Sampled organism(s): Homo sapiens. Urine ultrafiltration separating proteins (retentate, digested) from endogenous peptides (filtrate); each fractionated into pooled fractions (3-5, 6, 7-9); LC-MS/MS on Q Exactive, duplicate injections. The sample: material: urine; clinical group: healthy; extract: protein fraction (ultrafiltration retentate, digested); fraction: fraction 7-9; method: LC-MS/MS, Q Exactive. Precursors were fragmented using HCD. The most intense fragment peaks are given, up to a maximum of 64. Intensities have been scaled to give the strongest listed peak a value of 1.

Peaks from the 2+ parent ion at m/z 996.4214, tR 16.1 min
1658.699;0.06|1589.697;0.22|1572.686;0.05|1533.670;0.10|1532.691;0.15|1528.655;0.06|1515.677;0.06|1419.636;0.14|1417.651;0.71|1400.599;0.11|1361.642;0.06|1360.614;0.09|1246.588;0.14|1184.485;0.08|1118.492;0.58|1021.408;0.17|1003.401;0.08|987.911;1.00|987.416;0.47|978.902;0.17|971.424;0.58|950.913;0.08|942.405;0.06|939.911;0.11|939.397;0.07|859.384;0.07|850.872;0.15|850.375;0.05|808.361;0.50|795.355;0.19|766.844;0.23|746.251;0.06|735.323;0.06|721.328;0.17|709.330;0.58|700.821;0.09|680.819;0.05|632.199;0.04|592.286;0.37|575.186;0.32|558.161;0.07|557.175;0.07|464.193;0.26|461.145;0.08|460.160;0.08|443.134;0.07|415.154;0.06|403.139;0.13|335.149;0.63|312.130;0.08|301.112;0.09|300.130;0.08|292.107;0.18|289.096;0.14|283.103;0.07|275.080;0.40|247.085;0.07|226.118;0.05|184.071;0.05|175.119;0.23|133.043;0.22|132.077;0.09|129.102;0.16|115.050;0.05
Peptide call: GGC(+57.02)QGN(+0.98)GNKFYSEKEC(+57.02)R
Estimated confidence: very high
Mods: carbamidomethylation on C3, deamidation on N6 and carbamidomethylation on C16
Molecular formula: C80H122N26O30S2
Theoretical neutral mass: 1990.8262 Da
Precursor error: +1.0 ppm
Intensity explained: 83%
Bonds covered: 15 of 16
Species: Homo sapiens
Observed mass: 1990.828 Da
Order taken from the database: none
Assignments:
m/z 175.119: y1
m/z 335.149: y2
m/z 464.193: y3
m/z 592.286: y4
m/z 721.328: y5
m/z 808.361: y6
m/z 971.424: y7
m/z 1118.492: y8
m/z 1246.588: y9
m/z 680.819: y10^2
m/z 1417.651: y11
m/z 709.330: y11^2
m/z 1532.691: y12
m/z 766.844: y12^2
m/z 1589.697: y13
m/z 795.355: y13^2
m/z 859.384: y14^2
m/z 939.397: y15^2
m/z 115.050: b2
m/z 275.080: b3
m/z 403.139: b4
m/z 460.160: b5
m/z 575.186: b6
m/z 746.251: b8
m/z 1021.408: b10
m/z 1184.485: b11
m/z 1528.655: b14
m/z 700.821: y11-NH3^2
m/z 1572.686: y13-NH3
m/z 850.375: y14-H2O^2
m/z 850.872: y14-NH3^2
m/z 443.134: b5-NH3
m/z 557.175: b6-H2O
m/z 558.161: b6-NH3
m/z 1003.401: b10-H2O
m/z 247.085: a3
m/z 987.416: prec-H2O^2
m/z 987.911: prec-NH3^2
m/z 289.096: C(+57.02)Q internal
m/z 301.112: QGN(+0.98) internal
m/z 461.145: C(+57.02)QGN(+0.98) internal
m/z 133.043: imm(C(cam))